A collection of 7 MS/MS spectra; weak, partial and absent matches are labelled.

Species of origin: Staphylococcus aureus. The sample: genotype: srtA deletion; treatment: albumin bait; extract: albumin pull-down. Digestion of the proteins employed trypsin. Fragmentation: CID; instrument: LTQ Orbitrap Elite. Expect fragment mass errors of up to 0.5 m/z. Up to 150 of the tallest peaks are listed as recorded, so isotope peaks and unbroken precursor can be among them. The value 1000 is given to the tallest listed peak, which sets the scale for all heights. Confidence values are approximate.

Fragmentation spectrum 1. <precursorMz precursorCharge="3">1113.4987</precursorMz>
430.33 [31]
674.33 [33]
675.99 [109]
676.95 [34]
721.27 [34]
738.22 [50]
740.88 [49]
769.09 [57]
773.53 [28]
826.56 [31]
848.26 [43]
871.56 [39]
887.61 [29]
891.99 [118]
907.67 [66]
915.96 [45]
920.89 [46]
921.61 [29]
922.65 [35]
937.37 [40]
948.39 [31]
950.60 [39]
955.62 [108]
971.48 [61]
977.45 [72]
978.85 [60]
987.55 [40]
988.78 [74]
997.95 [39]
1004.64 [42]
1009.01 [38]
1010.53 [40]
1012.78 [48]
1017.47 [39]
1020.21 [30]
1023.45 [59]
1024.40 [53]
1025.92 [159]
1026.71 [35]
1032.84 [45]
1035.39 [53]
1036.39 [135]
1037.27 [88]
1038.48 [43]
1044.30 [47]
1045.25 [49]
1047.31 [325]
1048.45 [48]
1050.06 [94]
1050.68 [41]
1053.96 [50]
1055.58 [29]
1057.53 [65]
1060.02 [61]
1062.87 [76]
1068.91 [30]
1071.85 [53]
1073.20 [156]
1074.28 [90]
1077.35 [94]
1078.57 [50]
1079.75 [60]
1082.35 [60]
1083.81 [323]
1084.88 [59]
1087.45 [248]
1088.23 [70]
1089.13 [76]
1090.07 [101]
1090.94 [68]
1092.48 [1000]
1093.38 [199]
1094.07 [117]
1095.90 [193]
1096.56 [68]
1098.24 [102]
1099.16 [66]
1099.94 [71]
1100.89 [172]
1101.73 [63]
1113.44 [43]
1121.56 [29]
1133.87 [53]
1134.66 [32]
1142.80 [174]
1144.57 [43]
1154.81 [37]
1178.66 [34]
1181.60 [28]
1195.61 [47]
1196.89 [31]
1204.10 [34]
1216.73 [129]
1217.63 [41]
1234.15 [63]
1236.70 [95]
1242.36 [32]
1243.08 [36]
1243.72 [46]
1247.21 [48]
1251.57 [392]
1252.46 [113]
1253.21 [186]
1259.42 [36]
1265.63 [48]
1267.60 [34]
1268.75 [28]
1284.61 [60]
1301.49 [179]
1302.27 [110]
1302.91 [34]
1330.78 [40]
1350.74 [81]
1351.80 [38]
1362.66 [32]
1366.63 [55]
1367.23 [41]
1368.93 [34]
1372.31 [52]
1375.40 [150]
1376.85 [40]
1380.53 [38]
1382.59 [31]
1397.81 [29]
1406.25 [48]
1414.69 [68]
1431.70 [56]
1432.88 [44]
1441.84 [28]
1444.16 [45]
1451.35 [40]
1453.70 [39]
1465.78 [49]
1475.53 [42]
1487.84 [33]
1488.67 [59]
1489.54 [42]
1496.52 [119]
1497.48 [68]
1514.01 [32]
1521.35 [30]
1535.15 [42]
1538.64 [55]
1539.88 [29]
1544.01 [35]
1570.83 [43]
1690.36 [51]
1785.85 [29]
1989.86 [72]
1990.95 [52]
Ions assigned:
y4	430.33
y12	1350.74
y12^2	675.99
y13	1465.78
y19^2	1092.48
y20^2	1142.80
y22^2	1251.57
y23^2	1301.49
y26^2	1496.52
b6	738.22
b9	1055.58
b12	1397.81
b21^2	1216.73
y12+i	1351.80
Match: TVM[+15.9949]ENFVAFVDKC[+57.0215]C[+71.0371]AADDKEAC[+57.0215]FAVEGPK (prob. 35%) / another sequence or form (prob. 65%)

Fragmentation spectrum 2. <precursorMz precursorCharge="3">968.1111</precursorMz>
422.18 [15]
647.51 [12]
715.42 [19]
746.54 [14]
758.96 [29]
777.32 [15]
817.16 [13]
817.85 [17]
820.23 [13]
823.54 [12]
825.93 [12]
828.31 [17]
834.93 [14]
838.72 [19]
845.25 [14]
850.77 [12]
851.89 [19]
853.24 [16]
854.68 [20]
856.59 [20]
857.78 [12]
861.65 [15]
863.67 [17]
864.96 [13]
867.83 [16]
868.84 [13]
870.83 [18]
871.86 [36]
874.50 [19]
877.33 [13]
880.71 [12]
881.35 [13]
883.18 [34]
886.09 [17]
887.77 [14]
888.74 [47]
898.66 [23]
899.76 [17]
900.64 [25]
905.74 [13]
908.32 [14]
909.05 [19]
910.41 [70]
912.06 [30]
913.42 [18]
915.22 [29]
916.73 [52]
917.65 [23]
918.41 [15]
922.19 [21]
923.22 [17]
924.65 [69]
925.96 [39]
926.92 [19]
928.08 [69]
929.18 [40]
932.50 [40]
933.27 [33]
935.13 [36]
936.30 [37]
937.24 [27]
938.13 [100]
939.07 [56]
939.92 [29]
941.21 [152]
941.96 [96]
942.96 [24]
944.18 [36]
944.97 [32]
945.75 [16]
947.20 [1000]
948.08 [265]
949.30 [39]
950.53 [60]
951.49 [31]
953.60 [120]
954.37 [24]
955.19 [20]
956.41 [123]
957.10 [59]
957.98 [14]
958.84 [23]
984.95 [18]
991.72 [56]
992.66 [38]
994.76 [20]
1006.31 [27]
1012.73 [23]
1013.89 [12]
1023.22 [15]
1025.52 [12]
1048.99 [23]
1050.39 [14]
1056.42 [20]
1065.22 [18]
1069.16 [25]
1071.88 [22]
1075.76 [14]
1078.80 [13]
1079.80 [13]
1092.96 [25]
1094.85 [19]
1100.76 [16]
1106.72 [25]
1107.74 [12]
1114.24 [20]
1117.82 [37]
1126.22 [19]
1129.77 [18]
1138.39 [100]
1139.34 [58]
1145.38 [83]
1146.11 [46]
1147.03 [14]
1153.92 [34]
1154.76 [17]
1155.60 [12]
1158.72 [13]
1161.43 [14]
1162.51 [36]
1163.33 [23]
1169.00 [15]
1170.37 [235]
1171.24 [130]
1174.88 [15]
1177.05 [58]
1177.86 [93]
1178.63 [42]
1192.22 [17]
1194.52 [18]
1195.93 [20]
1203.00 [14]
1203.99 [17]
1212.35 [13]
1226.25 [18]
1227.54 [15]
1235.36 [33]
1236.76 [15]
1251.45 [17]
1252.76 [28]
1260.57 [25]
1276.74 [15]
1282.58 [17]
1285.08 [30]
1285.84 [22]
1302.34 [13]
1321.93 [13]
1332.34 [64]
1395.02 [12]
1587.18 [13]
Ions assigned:
y8	991.72
y9	1106.72
y19^2	1170.37
b8	1006.31
b9	1162.51
b15^2	956.41
b18^2	1138.39
b9-17	1145.38
b15-18^2	947.20
y8+i	992.66
y9+i	1107.74
b9+i	1163.33
Match: C[+57.0215]C[+71.0371]TKPESERM[+15.9949]PC[+57.0215]TEDYLSLILNR (prob. 85%) / another sequence or form (prob. 15%)
Modifications: carbamidomethylation on C1, propionamide on C2, oxidation on M10 and carbamidomethylation on C12
Formula: C119H196N34O42S4
Error: -0.5 ppm
Matched intensity: 30%
Residues the ladder does not order: C1-K4, P5-E8, M10-E14, Y16-S18, L19-R23

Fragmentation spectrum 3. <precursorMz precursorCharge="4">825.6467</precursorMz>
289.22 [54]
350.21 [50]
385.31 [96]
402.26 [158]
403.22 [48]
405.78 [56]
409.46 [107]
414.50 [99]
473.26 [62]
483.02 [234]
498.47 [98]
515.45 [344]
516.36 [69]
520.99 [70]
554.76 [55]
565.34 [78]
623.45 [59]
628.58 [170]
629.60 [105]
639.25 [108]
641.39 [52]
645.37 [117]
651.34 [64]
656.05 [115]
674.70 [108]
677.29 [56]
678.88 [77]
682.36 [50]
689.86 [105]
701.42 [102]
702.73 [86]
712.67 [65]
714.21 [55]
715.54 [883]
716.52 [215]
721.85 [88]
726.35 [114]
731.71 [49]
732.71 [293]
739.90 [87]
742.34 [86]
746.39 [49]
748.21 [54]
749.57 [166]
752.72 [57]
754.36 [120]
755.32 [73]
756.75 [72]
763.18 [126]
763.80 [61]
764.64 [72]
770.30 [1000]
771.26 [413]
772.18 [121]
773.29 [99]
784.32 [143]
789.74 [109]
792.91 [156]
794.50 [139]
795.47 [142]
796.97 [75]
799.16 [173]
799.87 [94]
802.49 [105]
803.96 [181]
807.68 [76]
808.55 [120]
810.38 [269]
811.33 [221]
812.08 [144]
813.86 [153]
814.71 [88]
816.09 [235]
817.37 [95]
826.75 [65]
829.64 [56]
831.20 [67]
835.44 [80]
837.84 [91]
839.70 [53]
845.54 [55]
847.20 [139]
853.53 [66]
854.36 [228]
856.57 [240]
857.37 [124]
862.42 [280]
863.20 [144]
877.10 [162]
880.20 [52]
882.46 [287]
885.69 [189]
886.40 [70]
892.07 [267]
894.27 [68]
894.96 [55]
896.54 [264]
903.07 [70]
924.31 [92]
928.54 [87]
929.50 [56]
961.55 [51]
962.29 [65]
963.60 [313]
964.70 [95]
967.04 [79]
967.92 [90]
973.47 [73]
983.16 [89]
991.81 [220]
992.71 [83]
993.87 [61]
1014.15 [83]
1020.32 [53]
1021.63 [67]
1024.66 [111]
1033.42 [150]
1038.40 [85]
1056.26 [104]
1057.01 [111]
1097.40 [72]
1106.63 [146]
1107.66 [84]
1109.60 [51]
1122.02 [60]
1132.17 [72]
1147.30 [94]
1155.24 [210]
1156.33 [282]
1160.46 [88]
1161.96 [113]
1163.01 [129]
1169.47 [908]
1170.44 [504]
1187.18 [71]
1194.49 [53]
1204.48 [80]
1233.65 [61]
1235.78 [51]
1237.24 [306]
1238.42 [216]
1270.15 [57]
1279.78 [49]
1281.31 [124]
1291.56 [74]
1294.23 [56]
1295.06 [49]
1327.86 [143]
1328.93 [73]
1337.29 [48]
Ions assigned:
y2	289.22
y3	402.26
y4	515.45
y5	628.58
y6	715.54
y8	991.81
y9	1106.63
y10	1235.78
y17^2	1056.26
y19^2	1169.47
b4	414.50
b7	835.44
b8	963.60
b19^2	1155.24
y3+i	403.22
y4+i	516.36
y6+i	716.52
b8+i	964.70
y8+i	992.71
y9+i	1107.66
Match: VGTRC[+57.0215]C[+57.0215]TKPESE[+14.0157]RMPC[+57.0215]TEDYLSLILNR (prob. 30%) / VGTRC[+57.0215]C[+57.0215]TKPESERMPC[+57.0215]TE[+14.0157]DYLSLILNR (prob. 25%) / VGTRC[+57.0215]C[+57.0215]TKPE[+14.0157]SERMPC[+57.0215]TEDYLSLILNR (prob. 15%) / VGTRC[+57.0215]C[+57.0215]TKPESER[+14.0157]MPC[+57.0215]TEDYLSLILNR (prob. 5%) / another sequence or form (prob. 25%)
Positional isomers that this scan does not fully resolve.

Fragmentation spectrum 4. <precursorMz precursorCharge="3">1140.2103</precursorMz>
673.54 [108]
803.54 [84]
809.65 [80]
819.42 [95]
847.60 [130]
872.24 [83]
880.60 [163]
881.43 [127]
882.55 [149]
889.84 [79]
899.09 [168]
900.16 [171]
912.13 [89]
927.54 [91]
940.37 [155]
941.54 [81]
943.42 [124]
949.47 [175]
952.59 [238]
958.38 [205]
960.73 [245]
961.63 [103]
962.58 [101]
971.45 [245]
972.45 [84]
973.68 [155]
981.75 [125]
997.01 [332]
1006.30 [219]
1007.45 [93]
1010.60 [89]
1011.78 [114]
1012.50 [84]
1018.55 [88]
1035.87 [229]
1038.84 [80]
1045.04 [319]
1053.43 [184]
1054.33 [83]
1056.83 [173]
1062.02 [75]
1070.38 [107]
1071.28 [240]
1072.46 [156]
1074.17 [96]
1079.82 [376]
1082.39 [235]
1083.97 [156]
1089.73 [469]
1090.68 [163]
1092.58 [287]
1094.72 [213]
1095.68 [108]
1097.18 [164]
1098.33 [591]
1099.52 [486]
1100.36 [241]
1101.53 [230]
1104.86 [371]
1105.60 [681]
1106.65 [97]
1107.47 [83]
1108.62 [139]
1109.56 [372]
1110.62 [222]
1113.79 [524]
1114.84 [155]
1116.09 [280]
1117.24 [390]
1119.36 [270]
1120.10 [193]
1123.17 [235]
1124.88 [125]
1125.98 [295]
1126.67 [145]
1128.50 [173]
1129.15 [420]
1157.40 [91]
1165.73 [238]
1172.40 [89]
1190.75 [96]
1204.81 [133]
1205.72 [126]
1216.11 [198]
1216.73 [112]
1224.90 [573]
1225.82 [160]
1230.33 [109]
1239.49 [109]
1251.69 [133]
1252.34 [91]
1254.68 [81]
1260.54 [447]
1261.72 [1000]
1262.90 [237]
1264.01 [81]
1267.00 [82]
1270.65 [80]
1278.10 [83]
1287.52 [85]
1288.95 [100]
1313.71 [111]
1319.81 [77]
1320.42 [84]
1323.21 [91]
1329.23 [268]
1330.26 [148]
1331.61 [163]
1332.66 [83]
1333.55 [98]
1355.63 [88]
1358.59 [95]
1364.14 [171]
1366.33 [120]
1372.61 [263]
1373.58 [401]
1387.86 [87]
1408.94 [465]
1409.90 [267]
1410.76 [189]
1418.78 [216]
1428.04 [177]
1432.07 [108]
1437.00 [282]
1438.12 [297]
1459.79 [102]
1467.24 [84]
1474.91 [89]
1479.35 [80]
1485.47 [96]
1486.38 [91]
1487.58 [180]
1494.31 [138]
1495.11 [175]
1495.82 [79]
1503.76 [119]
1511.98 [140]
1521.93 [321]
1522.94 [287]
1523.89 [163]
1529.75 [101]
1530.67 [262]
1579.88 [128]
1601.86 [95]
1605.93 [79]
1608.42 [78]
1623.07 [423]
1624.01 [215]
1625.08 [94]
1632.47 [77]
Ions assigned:
y7	847.60
y8	960.73
y9	1089.73
y10	1204.81
y11	1261.72
y12	1408.94
y13	1521.93
y21^2	1224.90
y22^2	1260.54
y25^2	1437.00
y26^2	1494.31
b9	971.45
b12	1331.61
b16^2	899.09
b17^2	949.47
b18^2	1006.30
b19^2	1079.82
b21^2	1165.73
b22^2	1230.33
y14-17	1605.93
y23-18^2	1319.81
b16-18^2	889.84
b14-17 or y27^2	1529.75
b29^2 or y14	1623.07
y8+i	961.63
b9+i	972.45
y9+i	1090.68
y10+i	1205.72
y11+i	1262.90
b12+i	1332.66
y12+i	1409.90
Match: TC[+57.0215]VADESHAGC[+57.0215]E[+14.0157]KSLHTLFGDELC[+57.0215]K[+14.0157]VASLR (prob. 55%) / TC[+57.0215]VADESHAGC[+57.0215]E[+14.0157]KSLHTLFGDE[+14.0157]LC[+57.0215]KVASLR (prob. 30%) / another sequence or form (prob. 15%)
Positional isomers that this scan does not fully resolve.

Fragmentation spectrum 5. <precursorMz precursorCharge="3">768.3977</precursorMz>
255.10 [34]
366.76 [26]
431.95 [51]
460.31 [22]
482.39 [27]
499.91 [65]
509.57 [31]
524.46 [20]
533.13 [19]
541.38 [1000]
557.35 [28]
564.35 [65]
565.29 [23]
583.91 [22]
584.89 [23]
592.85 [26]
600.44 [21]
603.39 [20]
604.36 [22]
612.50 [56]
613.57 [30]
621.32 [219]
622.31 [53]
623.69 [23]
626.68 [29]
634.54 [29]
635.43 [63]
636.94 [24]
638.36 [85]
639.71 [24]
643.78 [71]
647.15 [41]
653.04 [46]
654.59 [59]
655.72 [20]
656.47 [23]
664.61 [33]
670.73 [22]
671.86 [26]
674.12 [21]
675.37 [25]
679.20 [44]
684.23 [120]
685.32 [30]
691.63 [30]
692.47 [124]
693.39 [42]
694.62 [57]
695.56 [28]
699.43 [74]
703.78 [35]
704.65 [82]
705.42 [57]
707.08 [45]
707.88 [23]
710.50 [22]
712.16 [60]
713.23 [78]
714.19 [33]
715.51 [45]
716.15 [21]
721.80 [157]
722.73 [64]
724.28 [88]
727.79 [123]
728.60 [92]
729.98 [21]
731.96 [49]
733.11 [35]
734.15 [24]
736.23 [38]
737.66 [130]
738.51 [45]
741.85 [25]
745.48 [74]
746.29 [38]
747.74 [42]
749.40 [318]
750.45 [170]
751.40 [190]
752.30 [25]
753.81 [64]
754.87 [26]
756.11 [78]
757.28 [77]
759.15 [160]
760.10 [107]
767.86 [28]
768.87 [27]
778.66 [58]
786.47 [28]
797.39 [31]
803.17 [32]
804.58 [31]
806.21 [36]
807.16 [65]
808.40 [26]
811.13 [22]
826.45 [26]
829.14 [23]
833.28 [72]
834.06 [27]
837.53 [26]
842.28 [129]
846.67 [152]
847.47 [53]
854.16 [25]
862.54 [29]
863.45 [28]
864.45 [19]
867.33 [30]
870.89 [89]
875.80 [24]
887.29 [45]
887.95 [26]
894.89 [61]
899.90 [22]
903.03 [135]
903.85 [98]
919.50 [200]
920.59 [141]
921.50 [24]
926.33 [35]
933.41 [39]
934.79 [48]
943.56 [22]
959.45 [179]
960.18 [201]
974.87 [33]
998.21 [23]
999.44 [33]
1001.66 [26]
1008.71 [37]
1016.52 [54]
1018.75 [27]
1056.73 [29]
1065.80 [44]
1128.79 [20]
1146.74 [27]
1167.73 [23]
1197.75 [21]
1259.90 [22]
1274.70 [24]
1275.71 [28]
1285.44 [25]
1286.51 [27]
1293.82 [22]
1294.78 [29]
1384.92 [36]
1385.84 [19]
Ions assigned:
y4	564.35
y5	621.32
y6	692.47
y7	749.40
y8	862.54
y9	919.50
y16^2	846.67
y17^2	903.03
y18^2	959.45
b6	612.50
b7	699.43
b13	1384.92
b14^2	721.80
b17^2	842.28
b18^2	870.89
y4+i	565.29
y5+i	622.31
y6+i	693.39
y7+i	750.45
y9+i	920.59
b13+i	1385.84
Match: SNAIILSN[+0.9840]NKQTVGIGAGQM[+15.9949]NR (prob. 80%) / SNAIILSNN[+0.9840]KQTVGIGAGQM[+15.9949]NR (prob. 10%)
Positional isomers that this scan does not fully resolve.

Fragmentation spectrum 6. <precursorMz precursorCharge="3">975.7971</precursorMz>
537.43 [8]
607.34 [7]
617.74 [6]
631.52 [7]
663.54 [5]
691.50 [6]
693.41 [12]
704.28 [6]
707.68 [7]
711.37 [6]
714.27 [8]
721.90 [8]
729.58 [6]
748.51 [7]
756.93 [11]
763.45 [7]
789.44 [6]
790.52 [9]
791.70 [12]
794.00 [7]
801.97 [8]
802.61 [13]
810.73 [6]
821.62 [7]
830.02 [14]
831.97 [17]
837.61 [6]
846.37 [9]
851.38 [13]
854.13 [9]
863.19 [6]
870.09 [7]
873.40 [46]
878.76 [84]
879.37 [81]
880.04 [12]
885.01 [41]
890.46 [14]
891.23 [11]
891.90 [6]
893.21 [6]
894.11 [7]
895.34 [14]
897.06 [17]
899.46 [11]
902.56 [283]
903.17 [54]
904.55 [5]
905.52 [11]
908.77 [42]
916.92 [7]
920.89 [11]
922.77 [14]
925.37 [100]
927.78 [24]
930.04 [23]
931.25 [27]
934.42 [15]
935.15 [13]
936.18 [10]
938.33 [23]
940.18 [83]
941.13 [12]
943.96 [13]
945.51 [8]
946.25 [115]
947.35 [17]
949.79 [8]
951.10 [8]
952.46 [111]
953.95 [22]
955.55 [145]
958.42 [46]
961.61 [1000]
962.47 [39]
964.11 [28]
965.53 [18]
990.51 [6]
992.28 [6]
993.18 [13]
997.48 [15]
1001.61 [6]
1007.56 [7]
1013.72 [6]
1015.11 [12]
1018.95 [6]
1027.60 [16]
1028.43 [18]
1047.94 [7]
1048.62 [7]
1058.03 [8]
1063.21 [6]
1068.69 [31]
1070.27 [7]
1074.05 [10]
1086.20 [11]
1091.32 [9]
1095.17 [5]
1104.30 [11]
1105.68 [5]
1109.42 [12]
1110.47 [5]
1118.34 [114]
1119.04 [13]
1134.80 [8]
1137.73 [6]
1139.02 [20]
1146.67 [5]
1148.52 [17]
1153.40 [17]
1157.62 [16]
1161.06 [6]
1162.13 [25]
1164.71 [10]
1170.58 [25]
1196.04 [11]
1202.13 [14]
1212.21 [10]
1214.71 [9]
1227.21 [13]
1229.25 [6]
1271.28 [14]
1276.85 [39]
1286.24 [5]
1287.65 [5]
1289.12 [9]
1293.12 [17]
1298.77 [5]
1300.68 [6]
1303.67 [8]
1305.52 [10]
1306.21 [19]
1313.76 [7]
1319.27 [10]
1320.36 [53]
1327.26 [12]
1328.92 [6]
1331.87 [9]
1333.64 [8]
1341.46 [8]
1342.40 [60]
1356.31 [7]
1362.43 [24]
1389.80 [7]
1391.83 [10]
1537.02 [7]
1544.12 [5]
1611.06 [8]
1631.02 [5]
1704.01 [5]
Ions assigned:
b8	964.11
b11	1342.40
b19^2	1068.69
b20^2	1118.34
b24^3	885.01
b25^2	1362.43
b25^3	908.77
b24-18^3	878.76
b25-18^3	902.56
b26-18^3	940.18
Match: C[+71.0371]C[+57.0215]AADDKEAC[+57.0215]FAVEGPKLVVSTQTALA (prob. 25%) / another sequence or form (prob. 75%)

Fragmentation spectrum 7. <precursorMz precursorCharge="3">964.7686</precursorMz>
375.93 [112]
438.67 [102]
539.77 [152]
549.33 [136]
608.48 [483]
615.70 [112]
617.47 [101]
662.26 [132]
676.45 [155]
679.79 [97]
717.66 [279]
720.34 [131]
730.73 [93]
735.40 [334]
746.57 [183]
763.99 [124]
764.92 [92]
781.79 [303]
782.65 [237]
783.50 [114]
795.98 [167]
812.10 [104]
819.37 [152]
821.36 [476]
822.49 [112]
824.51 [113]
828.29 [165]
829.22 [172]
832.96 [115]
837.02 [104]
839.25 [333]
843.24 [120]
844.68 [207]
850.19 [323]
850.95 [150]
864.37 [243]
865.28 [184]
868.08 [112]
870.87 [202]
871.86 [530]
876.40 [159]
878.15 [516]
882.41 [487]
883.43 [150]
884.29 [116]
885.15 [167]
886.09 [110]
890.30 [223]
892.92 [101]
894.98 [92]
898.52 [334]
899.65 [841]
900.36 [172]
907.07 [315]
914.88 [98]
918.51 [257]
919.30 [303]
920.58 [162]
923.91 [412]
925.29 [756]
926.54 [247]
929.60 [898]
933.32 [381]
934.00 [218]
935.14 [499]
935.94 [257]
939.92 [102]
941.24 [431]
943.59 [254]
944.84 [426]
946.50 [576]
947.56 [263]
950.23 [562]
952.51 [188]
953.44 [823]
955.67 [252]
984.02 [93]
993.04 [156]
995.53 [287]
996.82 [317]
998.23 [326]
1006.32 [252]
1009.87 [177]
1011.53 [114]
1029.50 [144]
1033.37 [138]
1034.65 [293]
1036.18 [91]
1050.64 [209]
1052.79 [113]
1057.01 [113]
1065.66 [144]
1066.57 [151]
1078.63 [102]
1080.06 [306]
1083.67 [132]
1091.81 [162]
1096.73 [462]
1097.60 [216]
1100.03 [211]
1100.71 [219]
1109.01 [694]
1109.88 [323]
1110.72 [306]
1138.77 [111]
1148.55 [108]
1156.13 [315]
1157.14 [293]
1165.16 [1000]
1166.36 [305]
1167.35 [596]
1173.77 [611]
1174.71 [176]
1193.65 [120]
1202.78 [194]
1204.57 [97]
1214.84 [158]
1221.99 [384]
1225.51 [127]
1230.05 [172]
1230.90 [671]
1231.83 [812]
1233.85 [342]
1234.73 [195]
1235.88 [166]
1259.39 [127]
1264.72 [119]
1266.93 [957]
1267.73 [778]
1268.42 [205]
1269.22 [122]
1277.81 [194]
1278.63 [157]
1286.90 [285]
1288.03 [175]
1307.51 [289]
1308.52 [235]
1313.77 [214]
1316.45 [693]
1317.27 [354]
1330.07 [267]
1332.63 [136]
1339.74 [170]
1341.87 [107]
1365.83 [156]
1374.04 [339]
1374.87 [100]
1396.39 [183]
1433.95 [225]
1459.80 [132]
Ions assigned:
y6	735.40
y7	882.41
y8	995.53
y9	1096.73
y12^2	717.66
y13^2	781.79
y15^2	933.32
y18^2	1065.66
y19^2	1109.01
y20^2	1173.77
y21^2	1230.90
y22^2	1266.93
y23^2	1316.45
y24^2	1396.39
b8	900.36
b24^2	1374.04
y21^3 or b15-18^2	821.36
y7+i	883.43
y9+i	1097.60
Match: TC[+57.0215]VADESHAGC[+57.0215]E[+14.0157]KSLHTLFGDE[+14.0157]LC[+57.0215]K (prob. 40%) / TC[+57.0215]VADESHAGC[+57.0215]EK[+14.0157]SLHTLFGDE[+14.0157]LC[+57.0215]K (prob. 15%) / TC[+57.0215]VADESHAGC[+57.0215]E[+14.0157]KSLHTLFGD[+14.0157]ELC[+57.0215]K (prob. 15%) / TC[+57.0215]VADESHAGC[+57.0215]EK[+14.0157]SLHTLFGD[+14.0157]ELC[+57.0215]K (prob. 5%) / another sequence or form (prob. 25%)
Positional isomers that this scan does not fully resolve.